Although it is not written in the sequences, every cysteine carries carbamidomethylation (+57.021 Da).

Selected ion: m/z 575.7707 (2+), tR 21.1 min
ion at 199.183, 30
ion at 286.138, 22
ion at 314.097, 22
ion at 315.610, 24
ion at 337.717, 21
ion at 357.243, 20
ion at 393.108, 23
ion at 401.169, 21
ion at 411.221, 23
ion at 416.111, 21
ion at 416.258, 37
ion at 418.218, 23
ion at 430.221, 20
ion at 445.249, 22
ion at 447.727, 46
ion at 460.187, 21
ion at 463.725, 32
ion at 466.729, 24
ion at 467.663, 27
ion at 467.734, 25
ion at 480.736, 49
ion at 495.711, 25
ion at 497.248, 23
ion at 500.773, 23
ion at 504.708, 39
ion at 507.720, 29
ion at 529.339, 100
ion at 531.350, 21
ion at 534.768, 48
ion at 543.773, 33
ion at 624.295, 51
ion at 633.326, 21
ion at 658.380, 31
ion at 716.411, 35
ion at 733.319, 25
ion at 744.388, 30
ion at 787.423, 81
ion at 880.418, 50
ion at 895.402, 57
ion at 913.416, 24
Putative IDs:
- TDM(+15.99)EEIIQR [0.99]
Theoretical neutral mass: 1149.5336 Da | Explained intensity: 24% | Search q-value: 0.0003 | Protein: Polyadenylate-binding protein-interacting protein 1 (PAIP1, A5PKG2) | Residues: 261-269 | Protein's organism: Bos taurus | Measured neutral mass: 1149.527 Da
Peak annotations:
ion at 199.183, 30 "unknown"
ion at 286.138, 22 "unknown"
ion at 314.097, 22 "unknown"
ion at 315.610, 24 "unknown"
ion at 337.717, 21 "unknown"
ion at 357.243, 20 "unknown"
ion at 393.108, 23 "unknown"
ion at 401.169, 21 "unknown"
ion at 411.221, 23 "unknown"
ion at 416.111, 21 "unknown"
ion at 416.258, 37 "y3"
ion at 418.218, 23 "unknown"
ion at 430.221, 20 "unknown"
ion at 445.249, 22 "unknown"
ion at 447.727, 46 "unknown"
ion at 460.187, 21 "unknown"
ion at 463.725, 32 "unknown"
ion at 466.729, 24 "unknown"
ion at 467.663, 27 "unknown"
ion at 467.734, 25 "y7^2+"
ion at 480.736, 49 "unknown"
ion at 495.711, 25 "unknown"
ion at 497.248, 23 "unknown"
ion at 500.773, 23 "unknown"
ion at 504.708, 39 "unknown"
ion at 507.720, 29 "unknown"
ion at 529.339, 100 "y4"
ion at 531.350, 21 "unknown"
ion at 534.768, 48 "unknown"
ion at 543.773, 33 "prec-64^2+"
ion at 624.295, 51 "unknown"
ion at 633.326, 21 "unknown"
ion at 658.380, 31 "y5"
ion at 716.411, 35 "unknown"
ion at 733.319, 25 "unknown"
ion at 744.388, 30 "unknown"
ion at 787.423, 81 "y6"
ion at 880.418, 50 "unknown"
ion at 895.402, 57 "unknown"
ion at 913.416, 24 "unknown"

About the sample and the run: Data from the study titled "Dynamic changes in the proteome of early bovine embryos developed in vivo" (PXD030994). Derived from Bos taurus. Recorded for this sample: strain: Holstein (donor dams); material: pooled embryos; setting: developed in vivo; time: 8-12 cell stage. For digestion, trypsin was used. The experiment used timsTOF Pro as its mass spectrometer.